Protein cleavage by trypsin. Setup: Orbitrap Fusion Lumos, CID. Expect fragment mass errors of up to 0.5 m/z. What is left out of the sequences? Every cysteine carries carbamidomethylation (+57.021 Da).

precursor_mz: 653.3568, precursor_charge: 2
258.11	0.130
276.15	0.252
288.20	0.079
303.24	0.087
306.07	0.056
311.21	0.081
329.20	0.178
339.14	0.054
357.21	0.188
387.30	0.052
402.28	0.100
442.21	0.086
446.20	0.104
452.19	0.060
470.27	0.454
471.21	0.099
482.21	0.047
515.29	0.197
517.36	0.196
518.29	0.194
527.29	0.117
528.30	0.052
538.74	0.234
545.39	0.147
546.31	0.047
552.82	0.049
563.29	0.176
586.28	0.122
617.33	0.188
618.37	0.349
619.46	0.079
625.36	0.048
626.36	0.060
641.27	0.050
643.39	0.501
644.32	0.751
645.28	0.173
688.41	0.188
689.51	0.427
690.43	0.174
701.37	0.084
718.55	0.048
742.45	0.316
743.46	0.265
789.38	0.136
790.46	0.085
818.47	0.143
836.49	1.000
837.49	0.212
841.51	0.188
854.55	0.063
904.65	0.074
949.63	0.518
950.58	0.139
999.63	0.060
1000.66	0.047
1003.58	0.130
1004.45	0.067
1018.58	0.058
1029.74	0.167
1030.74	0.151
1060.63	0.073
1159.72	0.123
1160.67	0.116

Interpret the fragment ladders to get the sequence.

Neutral precursor mass: 1304.699 Da, from m/z 653.3568 at charge 2+.

y ladder from the C-terminus, baseline water + proton = 19.018:
y? 303.24: +284.22 = a mass that would fit F + H, or H + M(+15.99), or K/Q + R
y? 402.28: +99.04 = V
y? 517.36: +115.08 = D
y? 618.37: +101.01 = T
y? 689.51: +71.14 = A
y? 836.49: +146.98 = F
y? 949.63: +113.14 = L/I
From the final y ion to the full peptide (MH+): 356.08 = an unread stretch

b-ion series, N-terminus onward, starting at 1.007 (a proton):
b? 258.11: +257.10 = a mass that would fit A + W, or C(+57.02) + P, or E + K/Q, or R + T
b? 357.21: +99.10 = V
b? 470.27: +113.06 = L/I
b? 617.33: +147.06 = F
b? 688.41: +71.08 = A
b? 789.38: +100.97 = T
b? 904.65: +115.27 = D
b? 1003.58: +98.93 = V
b? 1060.63: +57.05 = G
b? 1159.72: +99.09 = V
Last b ion to whole peptide (MH+, less water): 127.98 = K/Q

What the steps support is {257.10}VLFATDVGV(K/Q); they leave the rest open. Mass does not tell L from I, so L stands for either.

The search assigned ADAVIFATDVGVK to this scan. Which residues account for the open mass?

257.10 Da is ADA, whose residues add up to 257.101.
The peptide's calculated mass is 1304.698 Da.

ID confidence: secure, 99%
Matched peaks: b3 = 258.11; y3 = 303.24; a4 = 329.20; b4-18 = 339.14; b4 = 357.21; y4 = 402.28; a5 = 442.21; b5-18 = 452.19; b5 = 470.27; b5 13C = 471.21; y5 = 517.36; b6 = 617.33; y6 = 618.37; y6 13C = 619.46; precursor-18^2 = 644.32; b7 = 688.41; y7 = 689.51; y7 13C = 690.43; b8 = 789.38; b8 13C = 790.46; y8-18 = 818.47; y8 = 836.49; y8 13C = 837.49; b9 = 904.65; y9 = 949.63; y9 13C = 950.58; b10 = 1003.58; b10 13C = 1004.45; b11 = 1060.63; b12 = 1159.72